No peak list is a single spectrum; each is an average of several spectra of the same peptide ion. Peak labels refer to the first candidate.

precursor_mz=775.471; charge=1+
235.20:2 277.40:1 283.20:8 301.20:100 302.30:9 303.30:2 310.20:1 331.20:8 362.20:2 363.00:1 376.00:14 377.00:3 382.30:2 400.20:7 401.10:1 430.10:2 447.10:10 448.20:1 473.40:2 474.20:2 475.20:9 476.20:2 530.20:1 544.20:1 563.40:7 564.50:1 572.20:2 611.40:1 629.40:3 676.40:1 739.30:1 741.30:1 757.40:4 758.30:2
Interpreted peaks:
- 301.20: y3 +PGK
- 400.20: y4 +V
- 376.00: b3 +VIY
- 475.20: b4 +V
- 283.20: y3-H2O
- 447.10: a4
- 757.40: prec-H2O
- 377.00: b3 13C
- 401.10: y4 13C
- 476.20: b4 13C
Likeliest peptide: VIYVPGK 99%
Modifications: none | Monoisotopic mass: 774.4640 Da | From protein: Leucine--tRNA ligase (leuS, P07813) | Position in protein: 847-853

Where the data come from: The origin of the sample is Escherichia coli. Fragmentation: CID. Fragments were measured at unit resolution, so match them within 0.5 m/z.